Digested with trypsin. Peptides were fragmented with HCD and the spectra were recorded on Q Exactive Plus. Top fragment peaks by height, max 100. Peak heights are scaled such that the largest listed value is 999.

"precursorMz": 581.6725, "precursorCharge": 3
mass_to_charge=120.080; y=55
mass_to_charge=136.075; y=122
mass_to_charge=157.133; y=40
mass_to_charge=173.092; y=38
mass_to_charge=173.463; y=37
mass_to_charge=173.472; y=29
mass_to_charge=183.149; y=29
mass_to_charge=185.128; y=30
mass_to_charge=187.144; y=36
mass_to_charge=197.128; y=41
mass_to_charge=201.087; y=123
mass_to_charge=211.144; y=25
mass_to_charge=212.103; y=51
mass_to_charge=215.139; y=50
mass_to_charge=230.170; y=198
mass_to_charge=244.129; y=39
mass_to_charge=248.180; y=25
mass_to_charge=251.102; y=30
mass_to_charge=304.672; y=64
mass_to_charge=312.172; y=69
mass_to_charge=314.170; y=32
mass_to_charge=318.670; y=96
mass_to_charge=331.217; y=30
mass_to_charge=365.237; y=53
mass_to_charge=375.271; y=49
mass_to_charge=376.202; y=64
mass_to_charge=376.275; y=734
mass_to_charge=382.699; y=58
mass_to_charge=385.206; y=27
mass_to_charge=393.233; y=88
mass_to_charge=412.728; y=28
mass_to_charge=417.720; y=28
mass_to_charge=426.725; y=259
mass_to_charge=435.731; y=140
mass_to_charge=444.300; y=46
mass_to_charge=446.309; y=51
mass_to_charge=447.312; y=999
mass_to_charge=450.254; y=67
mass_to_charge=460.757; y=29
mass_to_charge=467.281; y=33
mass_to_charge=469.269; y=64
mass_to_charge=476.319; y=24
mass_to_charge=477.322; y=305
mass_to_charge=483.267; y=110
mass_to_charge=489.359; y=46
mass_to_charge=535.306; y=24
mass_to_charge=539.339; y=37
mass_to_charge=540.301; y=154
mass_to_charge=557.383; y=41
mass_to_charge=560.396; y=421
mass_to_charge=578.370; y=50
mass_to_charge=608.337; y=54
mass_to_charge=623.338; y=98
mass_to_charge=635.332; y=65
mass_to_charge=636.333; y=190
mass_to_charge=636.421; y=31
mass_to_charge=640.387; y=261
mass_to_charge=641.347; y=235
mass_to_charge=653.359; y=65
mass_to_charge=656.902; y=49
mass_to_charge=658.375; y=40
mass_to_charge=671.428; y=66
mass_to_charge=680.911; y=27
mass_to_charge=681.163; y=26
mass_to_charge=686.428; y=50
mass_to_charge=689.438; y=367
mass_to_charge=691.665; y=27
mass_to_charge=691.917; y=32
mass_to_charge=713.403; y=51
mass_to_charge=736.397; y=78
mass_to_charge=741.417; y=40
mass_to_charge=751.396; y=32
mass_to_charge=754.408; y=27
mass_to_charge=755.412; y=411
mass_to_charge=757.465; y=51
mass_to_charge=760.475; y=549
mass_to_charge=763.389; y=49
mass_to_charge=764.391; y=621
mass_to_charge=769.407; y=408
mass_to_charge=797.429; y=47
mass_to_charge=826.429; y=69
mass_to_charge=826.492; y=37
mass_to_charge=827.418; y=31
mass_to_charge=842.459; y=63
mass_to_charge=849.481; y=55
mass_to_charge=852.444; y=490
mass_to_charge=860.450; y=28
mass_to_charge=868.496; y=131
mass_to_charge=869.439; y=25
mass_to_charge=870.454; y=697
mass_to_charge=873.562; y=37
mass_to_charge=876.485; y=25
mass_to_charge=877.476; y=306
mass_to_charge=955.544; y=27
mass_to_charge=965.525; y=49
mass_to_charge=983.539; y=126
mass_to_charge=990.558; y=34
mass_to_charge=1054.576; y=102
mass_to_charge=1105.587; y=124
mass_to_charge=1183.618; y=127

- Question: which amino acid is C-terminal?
  Lysine, symbol K.

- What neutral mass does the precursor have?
  A neutral mass of 1741.996 Da follows from (m/z − 1.00728) × 3.

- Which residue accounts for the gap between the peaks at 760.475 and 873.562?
  Here the gap is 113.087, a match for leucine or isoleucine (L/I) with its residue mass of 113.084.

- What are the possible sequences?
  [TMT6plex]-YFTQTIAELAK[TMT6plex]
Reliability: confident, 99%

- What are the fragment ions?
  376.28: y1
447.31: y2
560.40: y3
689.44: y4
760.48: y5
873.56: y6
393.23: b1
540.30: b2
641.35: b3
769.41: b4
870.45: b5
983.54: b6
1054.58: b7
1183.62: b8
671.43: y4-18
623.34: b3-18
751.40: b4-18
852.44: b5-18
965.53: b6-18
365.24: a1
741.42: a4
842.46: a5
955.54: a6
157.13: internal IA-28
173.09: internal AE-28
185.13: internal IA
187.14: internal TI-28
197.13: internal TI-18
201.09: internal AE
215.14: internal TI
314.17: internal IAE
385.21: internal AELA
120.08: imm(F)
136.08: imm(Y)
230.17: whole tag